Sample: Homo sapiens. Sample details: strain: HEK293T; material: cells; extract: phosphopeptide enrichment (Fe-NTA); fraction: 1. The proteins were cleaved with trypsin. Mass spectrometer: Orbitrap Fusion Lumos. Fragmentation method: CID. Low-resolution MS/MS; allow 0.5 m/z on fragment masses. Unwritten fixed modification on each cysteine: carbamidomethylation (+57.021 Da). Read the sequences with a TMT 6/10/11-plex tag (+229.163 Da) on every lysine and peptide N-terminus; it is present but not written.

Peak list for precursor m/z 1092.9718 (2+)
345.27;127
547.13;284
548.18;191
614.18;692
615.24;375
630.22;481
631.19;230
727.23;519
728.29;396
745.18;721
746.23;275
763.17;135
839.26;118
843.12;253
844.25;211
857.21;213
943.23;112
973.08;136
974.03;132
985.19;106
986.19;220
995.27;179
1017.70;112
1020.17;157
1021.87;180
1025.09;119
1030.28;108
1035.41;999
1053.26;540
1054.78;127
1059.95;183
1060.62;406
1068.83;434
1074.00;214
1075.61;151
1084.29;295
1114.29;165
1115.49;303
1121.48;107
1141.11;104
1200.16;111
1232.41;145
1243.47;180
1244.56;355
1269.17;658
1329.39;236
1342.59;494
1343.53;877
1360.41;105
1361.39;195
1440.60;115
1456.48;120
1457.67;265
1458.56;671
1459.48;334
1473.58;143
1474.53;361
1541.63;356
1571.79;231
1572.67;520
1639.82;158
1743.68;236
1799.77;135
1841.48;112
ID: DSDT[Phospho]DVEEEELPVENR
Posterior probability: 0.80
Other possibilities: DS[Phospho]DTDVEEEELPVENR (0.15)
Too few site-determining ions to place the modification firmly.
Annotation, assuming the first:
614.18 y5
727.23 y6
985.19 y8
1114.29 y9
1243.47 y10
1342.59 y11
1457.67 y12
345.27 b1
547.13 b3
843.12 b5
1200.16 b8
1329.39 b9
1458.56 b10
1571.79 b11
839.26 y7-NH3
630.22 b4-H3PO4
745.18 b5-H3PO4
1053.26 b7-H2O
1360.41 b10-H3PO4
1473.58 b11-H3PO4
1440.60 y12-NH3 or b10-H2O
631.19 b4-H3PO4 13C
746.23 b5-H3PO4 13C
1459.48 b10 13C